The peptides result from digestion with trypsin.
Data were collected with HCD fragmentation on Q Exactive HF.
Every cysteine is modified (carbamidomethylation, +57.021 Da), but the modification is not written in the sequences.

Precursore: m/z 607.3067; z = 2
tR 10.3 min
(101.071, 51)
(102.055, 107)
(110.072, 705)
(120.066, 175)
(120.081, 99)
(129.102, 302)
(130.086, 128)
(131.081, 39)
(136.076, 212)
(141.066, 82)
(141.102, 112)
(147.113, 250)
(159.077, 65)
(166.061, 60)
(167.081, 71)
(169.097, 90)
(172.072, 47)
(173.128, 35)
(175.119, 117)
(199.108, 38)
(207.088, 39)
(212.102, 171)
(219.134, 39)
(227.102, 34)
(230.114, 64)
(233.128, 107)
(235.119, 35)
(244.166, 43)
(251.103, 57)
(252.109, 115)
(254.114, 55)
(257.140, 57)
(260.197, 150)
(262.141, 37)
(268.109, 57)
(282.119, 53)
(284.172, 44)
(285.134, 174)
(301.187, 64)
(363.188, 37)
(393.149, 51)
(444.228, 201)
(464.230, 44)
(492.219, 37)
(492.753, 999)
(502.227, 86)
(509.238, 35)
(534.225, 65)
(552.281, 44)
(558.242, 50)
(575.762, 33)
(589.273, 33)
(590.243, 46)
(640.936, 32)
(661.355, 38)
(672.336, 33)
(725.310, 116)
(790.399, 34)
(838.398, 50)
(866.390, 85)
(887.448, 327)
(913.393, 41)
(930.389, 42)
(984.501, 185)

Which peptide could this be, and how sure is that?
ASAPPENASELK (very strong)

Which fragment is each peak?
102.055 imm. E
129.102 y(1)-H2O
130.086 y(1)-NH3
131.081 a(2)
141.066 b(2)-H2O
147.113 y(1)
159.077 b(2)
212.102 b(3)-H2O
230.114 b(3)
260.197 y(2)
444.228 y(8)++
492.753 y(9)++
509.238 internal PPENA
661.355 y(6)
790.399 y(7)
887.448 y(8)
984.501 y(9)

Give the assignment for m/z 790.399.
That peak, m/z 790.399, is y(7): the last 7 residues (ENASELK), charge 1+.

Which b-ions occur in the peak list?
b2 and b3.